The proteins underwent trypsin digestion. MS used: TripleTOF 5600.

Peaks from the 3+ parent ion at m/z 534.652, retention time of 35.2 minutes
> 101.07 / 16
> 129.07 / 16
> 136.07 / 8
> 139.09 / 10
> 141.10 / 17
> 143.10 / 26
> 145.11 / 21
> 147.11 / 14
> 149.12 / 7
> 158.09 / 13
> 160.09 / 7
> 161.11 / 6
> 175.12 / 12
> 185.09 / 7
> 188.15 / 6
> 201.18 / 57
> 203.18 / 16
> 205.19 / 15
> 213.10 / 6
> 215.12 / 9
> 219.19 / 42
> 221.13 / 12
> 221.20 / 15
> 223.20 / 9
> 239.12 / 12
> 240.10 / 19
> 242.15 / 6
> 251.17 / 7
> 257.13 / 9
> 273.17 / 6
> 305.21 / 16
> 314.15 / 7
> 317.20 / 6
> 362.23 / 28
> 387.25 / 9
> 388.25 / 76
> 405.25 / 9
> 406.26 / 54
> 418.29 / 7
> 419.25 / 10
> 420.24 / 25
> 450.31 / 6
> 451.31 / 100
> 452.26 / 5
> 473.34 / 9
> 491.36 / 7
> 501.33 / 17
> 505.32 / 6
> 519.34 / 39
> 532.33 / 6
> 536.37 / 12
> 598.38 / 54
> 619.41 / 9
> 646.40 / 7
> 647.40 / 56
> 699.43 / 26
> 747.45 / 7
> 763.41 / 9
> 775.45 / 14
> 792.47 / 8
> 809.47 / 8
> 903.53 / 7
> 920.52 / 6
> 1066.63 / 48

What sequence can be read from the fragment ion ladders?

The precursor at m/z 534.652 with charge 3+ has a neutral mass of 1600.934 Da.

y ladder, read from the C-terminal end, beginning with water plus a proton (19.018):
y1 451.31: +432.29 = K(+304.21)
y2 598.38: +147.07 = F
y3 699.43: +101.05 = T
Remainder from the last y ion to MH+: 902.51 = an unresolved gap

In the b series, reading runs from the N-terminus and begins at a proton (1.007):
b1 406.26: +405.25 = T with the terminal +304.21
b2 519.34: +113.08 = L/I
b3 647.40: +128.06 = Q
b4 775.45: +128.05 = Q

Joining the ladders at b 775.45 and y 699.43: 128.07 = Q

The peptide assignment is [iTRAQ8plex]-TLQQQTFK[iTRAQ8plex], for which the calculated mass is 1600.940 Da. The masses do not tell L from I, so that choice is not read from the ladders.

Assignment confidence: 99%
Explained peaks: 305.21 [intact tag], 406.26 [b_1], 451.31 [y_1], 501.33 [b_2-H2O], 519.34 [b_2], 598.38 [y_2], 619.41 [a_3], 647.40 [b_3], 699.43 [y_3], 775.45 [b_4], 809.47 [y_4-H2O]